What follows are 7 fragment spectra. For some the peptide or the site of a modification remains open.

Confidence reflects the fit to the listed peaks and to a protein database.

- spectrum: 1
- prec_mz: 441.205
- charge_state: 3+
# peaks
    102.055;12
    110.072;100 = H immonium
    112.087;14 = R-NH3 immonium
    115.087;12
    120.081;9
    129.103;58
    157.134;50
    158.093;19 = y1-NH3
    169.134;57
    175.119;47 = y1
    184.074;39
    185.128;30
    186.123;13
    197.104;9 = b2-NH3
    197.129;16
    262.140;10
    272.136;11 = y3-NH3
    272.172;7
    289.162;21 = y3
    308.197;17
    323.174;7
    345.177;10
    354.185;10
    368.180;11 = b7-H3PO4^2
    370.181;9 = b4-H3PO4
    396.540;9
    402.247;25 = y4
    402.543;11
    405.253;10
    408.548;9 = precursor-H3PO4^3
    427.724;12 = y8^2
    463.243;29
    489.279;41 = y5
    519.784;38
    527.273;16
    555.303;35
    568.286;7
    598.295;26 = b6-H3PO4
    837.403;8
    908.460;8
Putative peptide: GRSS[Phospho]IDHSIGGR, likely / GRS[Phospho]SIDHSIGGR, long shot
Too few site-determining ions to place the modification firmly.
Observed mass: 1320.593 Da

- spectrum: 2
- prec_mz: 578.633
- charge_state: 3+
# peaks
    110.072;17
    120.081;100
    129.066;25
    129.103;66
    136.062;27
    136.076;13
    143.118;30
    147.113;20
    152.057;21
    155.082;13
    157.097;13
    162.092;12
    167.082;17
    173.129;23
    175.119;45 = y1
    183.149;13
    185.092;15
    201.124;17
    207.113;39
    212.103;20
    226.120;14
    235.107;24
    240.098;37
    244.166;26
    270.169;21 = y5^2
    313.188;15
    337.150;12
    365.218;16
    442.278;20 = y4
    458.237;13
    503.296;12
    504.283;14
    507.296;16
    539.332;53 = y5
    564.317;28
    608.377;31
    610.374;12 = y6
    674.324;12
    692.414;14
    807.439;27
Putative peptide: IKSTELPSS[Phospho]TAPPAVR, long shot / IKSTELPS[Phospho]STAPPAVR, long shot / IKSTELPSST[Phospho]APPAVR, long shot / IKS[Phospho]TELPSSTAPPAVR, long shot
Too few site-determining ions to place the modification firmly.
Observed mass: 1732.877 Da

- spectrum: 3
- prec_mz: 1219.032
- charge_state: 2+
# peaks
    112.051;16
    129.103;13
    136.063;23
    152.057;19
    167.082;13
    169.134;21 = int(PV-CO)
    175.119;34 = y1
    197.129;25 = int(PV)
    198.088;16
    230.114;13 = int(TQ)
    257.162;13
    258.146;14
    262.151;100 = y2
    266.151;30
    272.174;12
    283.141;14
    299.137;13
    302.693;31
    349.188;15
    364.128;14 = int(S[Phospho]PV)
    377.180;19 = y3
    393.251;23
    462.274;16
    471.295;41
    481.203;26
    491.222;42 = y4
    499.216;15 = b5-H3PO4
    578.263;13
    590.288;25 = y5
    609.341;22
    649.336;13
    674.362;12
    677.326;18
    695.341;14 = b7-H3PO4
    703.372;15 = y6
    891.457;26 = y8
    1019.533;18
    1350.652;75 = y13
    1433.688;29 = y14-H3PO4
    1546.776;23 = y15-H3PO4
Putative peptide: EATQS[Phospho]PVLT[Phospho]PSSSTSTLVNDSR, likely / EAT[Phospho]QSPVLT[Phospho]PSSSTSTLVNDSR, long shot
Too few site-determining ions to place the modification firmly.
Observed mass: 2436.049 Da

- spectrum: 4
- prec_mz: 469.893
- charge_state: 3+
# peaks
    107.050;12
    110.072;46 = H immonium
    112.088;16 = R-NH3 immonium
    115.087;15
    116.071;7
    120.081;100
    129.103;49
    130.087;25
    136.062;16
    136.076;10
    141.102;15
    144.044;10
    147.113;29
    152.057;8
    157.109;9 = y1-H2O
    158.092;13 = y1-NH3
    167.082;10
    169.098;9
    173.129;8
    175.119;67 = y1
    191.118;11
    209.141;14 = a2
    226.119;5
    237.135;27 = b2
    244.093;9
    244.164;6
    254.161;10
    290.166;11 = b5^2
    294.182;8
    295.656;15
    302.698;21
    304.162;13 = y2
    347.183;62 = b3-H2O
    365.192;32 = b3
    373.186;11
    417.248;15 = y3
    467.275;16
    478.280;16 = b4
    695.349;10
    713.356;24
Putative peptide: HVQITS[Phospho]SGTLER, toss-up / HVQITSS[Phospho]GTLER, toss-up / HVQIT[Phospho]SSGTLER, long shot
Too few site-determining ions to place the modification firmly.
Observed mass: 1406.657 Da

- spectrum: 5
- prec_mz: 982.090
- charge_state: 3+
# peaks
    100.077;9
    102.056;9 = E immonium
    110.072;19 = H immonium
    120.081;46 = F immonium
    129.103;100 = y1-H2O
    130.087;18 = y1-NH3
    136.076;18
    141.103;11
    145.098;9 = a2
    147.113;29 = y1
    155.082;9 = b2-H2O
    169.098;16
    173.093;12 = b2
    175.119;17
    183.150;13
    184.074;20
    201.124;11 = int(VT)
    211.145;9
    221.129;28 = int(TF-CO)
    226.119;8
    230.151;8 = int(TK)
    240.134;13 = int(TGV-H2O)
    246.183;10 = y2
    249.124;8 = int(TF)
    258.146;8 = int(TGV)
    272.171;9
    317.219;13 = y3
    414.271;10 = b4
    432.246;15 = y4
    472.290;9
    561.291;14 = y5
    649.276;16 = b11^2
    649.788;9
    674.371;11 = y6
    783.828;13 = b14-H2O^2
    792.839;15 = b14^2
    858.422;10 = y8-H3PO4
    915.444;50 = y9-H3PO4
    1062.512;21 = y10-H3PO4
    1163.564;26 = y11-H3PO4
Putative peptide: ATKLEEDHEEDETGVTFGS[Phospho]DIEDAVK, near certain
Observed mass: 2943.248 Da

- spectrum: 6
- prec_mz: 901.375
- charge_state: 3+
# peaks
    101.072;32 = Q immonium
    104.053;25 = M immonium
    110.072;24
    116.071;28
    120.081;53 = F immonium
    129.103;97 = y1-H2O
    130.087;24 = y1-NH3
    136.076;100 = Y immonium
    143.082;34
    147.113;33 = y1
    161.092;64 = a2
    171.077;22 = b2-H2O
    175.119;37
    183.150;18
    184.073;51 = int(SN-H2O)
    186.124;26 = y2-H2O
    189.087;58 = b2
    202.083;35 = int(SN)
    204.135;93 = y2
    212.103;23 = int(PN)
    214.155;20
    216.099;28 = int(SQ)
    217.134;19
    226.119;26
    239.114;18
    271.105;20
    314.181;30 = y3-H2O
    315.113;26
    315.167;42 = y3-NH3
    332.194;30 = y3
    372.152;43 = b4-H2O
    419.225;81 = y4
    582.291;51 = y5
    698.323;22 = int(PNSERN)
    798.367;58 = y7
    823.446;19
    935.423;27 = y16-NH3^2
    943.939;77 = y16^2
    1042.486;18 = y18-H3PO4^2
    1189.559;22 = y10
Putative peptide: TSNSMNT[Phospho]PNSERNPFFSEYSQGK, likely / TSNS[Phospho]MNTPNSERNPFFSEYSQGK, long shot
Too few site-determining ions to place the modification firmly.
Observed mass: 2701.103 Da

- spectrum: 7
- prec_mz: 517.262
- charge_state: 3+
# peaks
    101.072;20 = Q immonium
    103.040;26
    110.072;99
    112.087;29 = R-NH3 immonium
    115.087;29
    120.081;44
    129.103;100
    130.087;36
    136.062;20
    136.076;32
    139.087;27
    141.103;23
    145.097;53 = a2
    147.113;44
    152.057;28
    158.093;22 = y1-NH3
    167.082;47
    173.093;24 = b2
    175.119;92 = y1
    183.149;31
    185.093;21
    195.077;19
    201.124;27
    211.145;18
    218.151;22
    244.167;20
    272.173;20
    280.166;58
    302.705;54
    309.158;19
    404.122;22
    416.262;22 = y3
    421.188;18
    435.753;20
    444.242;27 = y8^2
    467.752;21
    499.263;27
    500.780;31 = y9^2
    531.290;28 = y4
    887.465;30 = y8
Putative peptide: TAS[Phospho]PLLGNGKDIQR, very likely
Observed mass: 1548.764 Da

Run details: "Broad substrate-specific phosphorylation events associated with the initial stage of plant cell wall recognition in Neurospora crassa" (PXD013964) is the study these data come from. Species: Neurospora crassa. Proteins were proteolysed with trypsin. Instrument: Q Exactive.